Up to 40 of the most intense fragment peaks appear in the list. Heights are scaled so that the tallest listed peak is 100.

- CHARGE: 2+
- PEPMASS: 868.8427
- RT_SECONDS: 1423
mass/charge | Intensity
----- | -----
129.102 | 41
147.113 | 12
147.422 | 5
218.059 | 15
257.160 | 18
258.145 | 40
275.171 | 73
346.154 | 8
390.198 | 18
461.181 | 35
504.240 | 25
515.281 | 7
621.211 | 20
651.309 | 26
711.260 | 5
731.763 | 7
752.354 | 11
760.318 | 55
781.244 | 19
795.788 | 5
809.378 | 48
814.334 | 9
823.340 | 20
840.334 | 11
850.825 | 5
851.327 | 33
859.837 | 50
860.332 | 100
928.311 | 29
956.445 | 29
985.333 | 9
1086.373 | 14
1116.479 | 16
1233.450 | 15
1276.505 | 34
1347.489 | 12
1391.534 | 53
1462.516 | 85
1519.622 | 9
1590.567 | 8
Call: GC[Carbamidomethyl]KDC[Carbamidomethyl]C[Carbamidomethyl]FGTFNDQK - 99%
Molecular formula: C70H105N21O25S3; Calculated monoisotopic mass: 1735.6753 Da; Intensity explained: 92%; Measured neutral mass: 1735.671 Da; Residues the ladder does not order: none
Fragment ions: y1 = 147.113, y2 = 275.171, y3 = 390.198, y4 = 504.240, y5 = 651.309, y6 = 752.354, y7 = 809.378, y8 = 956.445, y9 = 1116.479, y10 = 1276.505, y11 = 1391.534, y12 = 1519.622, y12++ = 760.318, y13++ = 840.334, b2 = 218.059, b3 = 346.154, b4 = 461.181, b5 = 621.211, b6 = 781.244, b7 = 928.311, b8 = 985.333, b9 = 1086.373, b10 = 1233.450, b11 = 1347.489, b12 = 1462.516, b12++ = 731.763, b13 = 1590.567, b13++ = 795.788, y1-H2O = 129.102, y2-H2O = 257.160, y2-NH3 = 258.145, precursor-H2O++ = 859.837, precursor-NH3++ = 860.332

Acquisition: Conditions of this sample: run type: standard. Acquired with HCD fragmentation. Source: synthetic peptides.